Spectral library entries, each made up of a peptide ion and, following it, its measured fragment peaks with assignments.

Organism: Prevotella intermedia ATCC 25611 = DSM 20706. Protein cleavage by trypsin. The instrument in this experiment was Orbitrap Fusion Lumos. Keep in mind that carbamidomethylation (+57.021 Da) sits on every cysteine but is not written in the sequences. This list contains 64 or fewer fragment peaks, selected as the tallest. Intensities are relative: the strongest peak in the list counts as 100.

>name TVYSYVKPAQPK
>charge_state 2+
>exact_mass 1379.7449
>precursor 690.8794
"m/z","intensité","attribution"
"129.102","18","y1-H2O"
"130.086","3","y1-NH3"
"136.075","12","imm Y"
"143.118","3",""
"147.113","10","y1"
"171.113","7",""
"173.128","34","a2"
"175.118","6",""
"199.180","20",""
"201.123","28","b2"
"227.176","32",""
"234.145","35",""
"244.166","15","y2"
"251.103","3",""
"259.093","4",""
"260.197","9",""
"261.156","8",""
"297.156","7","internal PAQ"
"300.155","3",""
"314.207","4",""
"316.213","3",""
"317.154","4",""
"341.264","3",""
"342.203","3",""
"349.172","18",""
"350.175","22",""
"371.229","3",""
"376.183","6",""
"396.155","4",""
"401.203","3",""
"413.232","4",""
"424.219","3",""
"425.251","3","y4-H2O"
"429.194","4",""
"430.200","6",""
"430.237","4",""
"431.202","10",""
"433.207","6","b4-H2O"
"445.249","5",""
"446.251","5",""
"455.286","4",""
"457.293","9",""
"462.257","16",""
"463.259","31",""
"464.262","39",""
"490.269","5",""
"509.291","3","y9++"
"516.293","4",""
"540.315","22","y5"
"544.325","5",""
"577.346","10",""
"590.823","9","y10++"
"600.356","10",""
"627.327","4",""
"627.383","100",""
"668.409","8","y6"
"672.416","13",""
"673.367","3",""
"674.352","6",""
"767.477","7","y7"
"930.539","6","y8"
"937.482","4",""
"1017.571","10","y9"
"1180.636","10","y10"
Confidence in the match: 99%

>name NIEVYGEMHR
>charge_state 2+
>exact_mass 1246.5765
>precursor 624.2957
"m/z","intensité","attribution"
"110.071","3","imm H"
"118.901","4",""
"120.080","4",""
"123.248","4",""
"129.102","9",""
"134.031","4",""
"135.827","4",""
"136.075","11","imm Y"
"141.102","5",""
"142.237","5",""
"143.118","4",""
"147.113","15",""
"147.422","5",""
"149.168","5",""
"159.156","5",""
"169.607","5",""
"171.112","6",""
"173.148","4",""
"175.119","13","y1"
"177.801","5",""
"178.244","16",""
"178.351","4",""
"183.113","17",""
"183.183","5",""
"187.090","5",""
"187.144","11",""
"196.777","5",""
"198.579","5",""
"200.139","79","a2"
"201.123","11",""
"209.092","5",""
"210.535","6",""
"215.138","6",""
"217.329","5",""
"228.134","34","b2"
"228.374","5",""
"229.119","5",""
"230.743","5",""
"231.858","6",""
"233.092","5",""
"233.908","5",""
"246.096","5",""
"251.151","8",""
"329.181","6","a3"
"345.214","47",""
"347.842","7",""
"357.177","26","b3"
"358.141","9",""
"364.187","6",""
"450.846","6",""
"451.849","7",""
"456.657","6",""
"547.144","6",""
"560.283","88",""
"569.270","7",""
"572.263","8","y4"
"587.283","14",""
"605.294","100",""
"607.288","6",""
"629.283","37","y5"
"792.346","59","y6"
"891.416","27","y7"
"936.304","7",""
"1020.456","60","y8"
Confidence in the match: 99%

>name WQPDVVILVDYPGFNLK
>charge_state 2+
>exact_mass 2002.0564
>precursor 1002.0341
"m/z","intensité","attribution"
"120.081","13","imm F"
"129.102","13","y1-H2O"
"136.076","14","imm Y"
"147.113","16","y1"
"159.092","93","imm W"
"170.060","21",""
"171.113","9",""
"175.119","8",""
"178.245","8",""
"183.149","7",""
"187.087","16",""
"199.107","13",""
"204.113","43",""
"213.087","40","internal PD"
"225.102","8",""
"226.118","13","internal QP"
"227.175","8","internal IL"
"235.108","9",""
"245.129","9",""
"282.182","7",""
"284.160","11",""
"298.119","43","b2-NH3"
"302.150","8","internal PGF"
"311.208","9",""
"312.156","80","internal PDV"
"312.174","7",""
"314.171","7","internal DVV"
"315.145","34","b2"
"325.188","8",""
"326.245","8","internal VIL"
"327.167","12",""
"348.193","10",""
"374.241","15","y3"
"383.230","15",""
"411.224","47","internal PDVV"
"412.257","11",""
"416.194","15","internal PGFN"
"440.251","8",""
"454.231","13",""
"496.314","7",""
"501.284","10",""
"521.309","12","y4"
"522.253","9",""
"524.309","26","internal PDVVI"
"529.279","19","internal PGFNL"
"569.307","7",""
"570.315","8",""
"637.392","19","internal PDVVIL"
"658.360","13","y6-NH3"
"675.383","100","y6"
"692.338","10",""
"736.461","9",""
"821.429","9",""
"838.446","54","b7"
"844.461","18",""
"851.480","9",""
"953.476","33","y8"
"1052.540","26","y9"
"1165.627","39","b10"
"1278.711","26","y11"
"1377.777","8","y12"
"1378.780","10","y12 isotope"
"1416.759","9",""
"1688.928","19","y15"
Confidence in the match: 99%